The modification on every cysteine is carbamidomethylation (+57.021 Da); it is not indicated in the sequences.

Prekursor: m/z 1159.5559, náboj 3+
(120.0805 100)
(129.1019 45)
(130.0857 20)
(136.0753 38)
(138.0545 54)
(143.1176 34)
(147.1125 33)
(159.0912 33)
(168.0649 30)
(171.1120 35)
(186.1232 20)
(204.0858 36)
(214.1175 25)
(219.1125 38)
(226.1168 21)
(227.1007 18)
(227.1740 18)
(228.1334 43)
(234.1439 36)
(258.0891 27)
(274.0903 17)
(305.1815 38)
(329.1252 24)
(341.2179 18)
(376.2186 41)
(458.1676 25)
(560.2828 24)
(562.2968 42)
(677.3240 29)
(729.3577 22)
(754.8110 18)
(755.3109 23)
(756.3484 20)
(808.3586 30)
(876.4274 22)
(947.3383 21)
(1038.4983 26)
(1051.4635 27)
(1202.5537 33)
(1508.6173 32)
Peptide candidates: {"FALNNPEMVEGLVLINVNPCAEGWMDWAASK via the M+1 peak": "85%"}
PTMs: only the fixed ones; Calculated monoisotopic mass: 3474.6411 Da; Matched intensity: 75%; From protein: Protein NDRG1 (NDRG1, Q92597); Residues: 149-179; Protein's organism: Homo sapiens
Assigned peaks: 120.08 immonium F | 129.10 y(1)-H2O+ | 130.09 y(1)-NH3+ | 143.12 int GL-CO | 147.11 y(1)+ | 159.09 immonium W | 171.11 int GL | 186.12 int NV-CO | 214.12 int NV | 219.11 b(2)+ | 227.10 int PE | 227.17 int LI | 228.13 int LN | 234.14 y(2)+ | 258.09 int PC | 305.18 y(3)+ | 329.13 int PCA | 341.22 int LIN | 376.22 y(4)+ | 458.17 int PCAE | 560.28 b(5)+ | 562.30 y(5)+ | 677.32 y(6)+ | 754.81 y(13)++ | 755.31 y(13)++ iso1 | 808.36 y(7)+ | 1051.46 y(9)+ | 1202.55 b(11)+ | 1508.62 y(13)+

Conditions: Species of origin: Homo sapiens. The protease here was trypsin. MS2 fragmentation method: HCD.